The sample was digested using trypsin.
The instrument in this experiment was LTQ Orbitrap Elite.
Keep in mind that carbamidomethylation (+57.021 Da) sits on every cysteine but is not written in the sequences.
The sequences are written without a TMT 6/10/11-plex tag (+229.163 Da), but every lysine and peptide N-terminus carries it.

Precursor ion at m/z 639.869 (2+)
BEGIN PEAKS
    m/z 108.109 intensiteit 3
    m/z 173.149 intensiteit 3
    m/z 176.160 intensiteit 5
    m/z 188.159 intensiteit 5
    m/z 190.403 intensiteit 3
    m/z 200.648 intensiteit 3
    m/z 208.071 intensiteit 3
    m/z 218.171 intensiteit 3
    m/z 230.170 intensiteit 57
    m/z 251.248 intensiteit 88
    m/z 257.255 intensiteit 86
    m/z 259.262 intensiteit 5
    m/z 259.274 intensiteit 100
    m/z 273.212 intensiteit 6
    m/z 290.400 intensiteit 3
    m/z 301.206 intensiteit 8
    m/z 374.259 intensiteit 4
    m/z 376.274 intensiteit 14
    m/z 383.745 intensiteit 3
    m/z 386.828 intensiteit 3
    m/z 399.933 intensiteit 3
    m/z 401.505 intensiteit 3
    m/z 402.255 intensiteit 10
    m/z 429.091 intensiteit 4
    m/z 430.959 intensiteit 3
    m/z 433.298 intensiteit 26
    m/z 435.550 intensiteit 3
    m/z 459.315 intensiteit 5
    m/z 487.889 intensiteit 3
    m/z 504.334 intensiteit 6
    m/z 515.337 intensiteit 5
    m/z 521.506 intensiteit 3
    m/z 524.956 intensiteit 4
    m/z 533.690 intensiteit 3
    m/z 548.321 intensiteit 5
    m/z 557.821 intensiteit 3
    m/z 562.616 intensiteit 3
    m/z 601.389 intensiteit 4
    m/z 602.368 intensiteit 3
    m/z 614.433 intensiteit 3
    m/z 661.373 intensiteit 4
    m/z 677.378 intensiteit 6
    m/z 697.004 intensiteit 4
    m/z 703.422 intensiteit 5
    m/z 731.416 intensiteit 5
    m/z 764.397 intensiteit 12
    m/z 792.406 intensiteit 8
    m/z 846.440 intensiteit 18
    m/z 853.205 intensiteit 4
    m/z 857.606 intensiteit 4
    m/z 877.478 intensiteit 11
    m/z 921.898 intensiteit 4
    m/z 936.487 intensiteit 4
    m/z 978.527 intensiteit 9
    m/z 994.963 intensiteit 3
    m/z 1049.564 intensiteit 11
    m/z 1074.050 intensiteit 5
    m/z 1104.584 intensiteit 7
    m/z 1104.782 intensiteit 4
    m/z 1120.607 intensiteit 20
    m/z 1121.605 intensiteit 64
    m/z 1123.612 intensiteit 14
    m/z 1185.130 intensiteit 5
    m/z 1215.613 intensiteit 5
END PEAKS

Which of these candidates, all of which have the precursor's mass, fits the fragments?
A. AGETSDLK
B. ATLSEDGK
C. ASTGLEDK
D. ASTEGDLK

Answer: B

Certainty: 99%
Fragment ions: {"cleaved tag": 230.170, "a1": 273.212, "b1": 301.206, "a2": 374.259, "y1": 376.274, "b2": 402.255, "y2": 433.298, "b3": 515.337, "y3": 548.321, "b4": 602.368, "a5": 703.422, "b5": 731.416, "y5": 764.397, "b6": 846.440, "y6": 877.478, "y7": 978.527}